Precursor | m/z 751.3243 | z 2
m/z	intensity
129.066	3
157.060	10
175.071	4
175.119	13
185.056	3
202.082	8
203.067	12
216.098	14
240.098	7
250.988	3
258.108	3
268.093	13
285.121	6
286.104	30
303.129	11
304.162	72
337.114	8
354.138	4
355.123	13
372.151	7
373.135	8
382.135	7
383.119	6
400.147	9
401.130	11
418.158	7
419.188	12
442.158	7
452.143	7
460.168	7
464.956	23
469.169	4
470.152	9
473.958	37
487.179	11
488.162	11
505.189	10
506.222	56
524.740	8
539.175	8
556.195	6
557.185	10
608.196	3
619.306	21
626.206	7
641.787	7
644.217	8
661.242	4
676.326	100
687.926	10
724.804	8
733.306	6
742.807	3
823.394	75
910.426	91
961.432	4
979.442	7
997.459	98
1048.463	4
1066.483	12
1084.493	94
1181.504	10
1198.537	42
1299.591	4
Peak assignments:
175.119  y1 +R
304.162  y2 +E
419.188  y3 +D
506.222  y4 +S
619.306  y5 +L
676.326  y6 +G
823.394  y7 +F
910.426  y8 +S
997.459  y9 +S
1084.493  y10 +S
1198.537  y11 +N
1299.591  y12 +T
203.067  b2 +N(deam)S
418.158  b4 +TN
505.189  b5 +S
979.442  y9-H2O
1066.483  y10-H2O
1181.504  y11-NH3
641.787  y12-NH3 2+
185.056  b2-H2O
286.104  b3-H2O
400.147  b4-H2O
401.130  b4-NH3
487.179  b5-H2O
488.162  b5-NH3
661.242  b7-H2O
175.071  a2
742.807  precursor-NH3 2+
202.082  NS internal
216.098  TN internal
285.121  STN-H2O internal
303.129  STN internal
Candidate: N(deam)STNSSSFGLSDER (prob. 99%)
Modified residues: deamidation on N1; Chemical formula: C59H92N18O28; Calculated monoisotopic mass: 1500.6328 Da; Precursor mass error: +0.8 ppm; Bond coverage: 12 of 13; Measured neutral mass: 1500.634 Da; Residues the ladder does not order: N1-S2

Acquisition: The specimen is from Homo sapiens. Protein digestion was performed with trypsin. Which fragmentation method? HCD.